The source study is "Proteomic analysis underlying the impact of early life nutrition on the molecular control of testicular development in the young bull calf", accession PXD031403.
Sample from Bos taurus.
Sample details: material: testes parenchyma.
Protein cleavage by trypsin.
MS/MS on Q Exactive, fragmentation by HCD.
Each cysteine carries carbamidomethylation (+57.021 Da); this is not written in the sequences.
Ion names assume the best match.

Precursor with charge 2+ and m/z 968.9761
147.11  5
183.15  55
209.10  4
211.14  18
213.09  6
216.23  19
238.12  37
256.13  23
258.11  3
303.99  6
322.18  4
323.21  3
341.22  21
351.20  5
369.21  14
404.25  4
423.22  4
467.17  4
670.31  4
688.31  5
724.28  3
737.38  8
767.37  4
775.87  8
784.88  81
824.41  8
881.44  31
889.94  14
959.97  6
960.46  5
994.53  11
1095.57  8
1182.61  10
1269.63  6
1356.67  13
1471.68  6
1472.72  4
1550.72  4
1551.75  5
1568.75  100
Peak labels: 147.11 y1 +K, 404.25 y4 +TGV, 737.38 y7 +GEF, 824.41 y8 +S, 881.44 y9 +G, 994.53 y10 +L, 1095.57 y11 +T, 1182.61 y12 +S, 1269.63 y13 +S, 1356.67 y14 +S, 1471.68 y15 +D, 1568.75 y16 +P, 784.88 y16 2+, 889.94 y18 2+ +PI, 256.13 b3 +GTP, 369.21 b4 +I, 1550.72 y16-H2O, 1551.75 y16-NH3, 775.87 y16-H2O 2+, 238.12 b3-H2O, 351.20 b4-H2O, 341.22 a4, 959.97 precursor-H2O 2+, 960.46 precursor-NH3 2+, 183.15 int PI-CO, 211.14 int PI, 213.09 int PD, 423.22 int PIPD
Putative peptide: GTPIPDSSSTLGSGEFTGVK (0.99)
Modifications: none
Elemental formula: C83H133N21O32
Theoretical neutral mass: 1935.9426 Da
Precursor error: -2.5 ppm
Explained intensity: 89%
Bond coverage: 14 of 19
Organism: Bos taurus
Measured neutral mass: 1935.938 Da